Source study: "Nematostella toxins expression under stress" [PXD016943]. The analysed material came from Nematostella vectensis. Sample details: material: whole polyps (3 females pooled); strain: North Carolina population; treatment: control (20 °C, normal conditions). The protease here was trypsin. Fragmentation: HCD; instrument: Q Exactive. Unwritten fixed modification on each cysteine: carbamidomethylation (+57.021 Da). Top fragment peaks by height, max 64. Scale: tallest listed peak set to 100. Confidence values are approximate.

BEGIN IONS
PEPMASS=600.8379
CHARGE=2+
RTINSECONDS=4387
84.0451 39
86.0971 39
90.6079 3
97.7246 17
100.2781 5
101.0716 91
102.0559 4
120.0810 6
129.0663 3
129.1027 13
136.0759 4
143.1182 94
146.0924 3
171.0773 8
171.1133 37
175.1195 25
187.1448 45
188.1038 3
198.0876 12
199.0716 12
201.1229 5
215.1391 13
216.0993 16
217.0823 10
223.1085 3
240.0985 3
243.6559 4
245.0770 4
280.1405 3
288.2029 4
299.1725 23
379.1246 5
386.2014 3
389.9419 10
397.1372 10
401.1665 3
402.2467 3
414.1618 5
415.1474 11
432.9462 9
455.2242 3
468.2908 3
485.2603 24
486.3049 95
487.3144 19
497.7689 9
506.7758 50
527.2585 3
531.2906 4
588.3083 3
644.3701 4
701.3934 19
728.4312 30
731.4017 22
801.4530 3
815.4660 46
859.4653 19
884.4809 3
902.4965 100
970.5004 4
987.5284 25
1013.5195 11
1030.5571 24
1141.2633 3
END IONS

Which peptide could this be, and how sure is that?
GIQSSELPTIR (99%)

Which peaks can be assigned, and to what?
immonium E-H2O 84.0451
immonium L/I 86.0971
immonium Q 101.0716
immonium E 102.0559
a2 143.1182
b2 171.1133
y1 175.1195
internal TI-CO 187.1448
internal QS-CO 188.1038
internal QS-H2O 198.0876
internal SE-H2O 199.0716
internal TI 215.1391
internal QS 216.0993
internal SE 217.0823
y2 288.2029
b3 299.1725
b4 386.2014
b5-H2O 455.2242
y4-H2O 468.2908
y4 486.3049
y9-H2O^2 506.7758
y6 728.4312
y7 815.4660
y8-H2O 884.4809
y8 902.4965
y9-NH3 1013.5195
y9 1030.5571

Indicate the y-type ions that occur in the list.
y1, y2, y4, y6, y7, y8 and y9.

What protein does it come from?
Protein disulfide-isomerase (NEMVEDRAFT_v1g118540, A7SHH5), residues 302 to 312.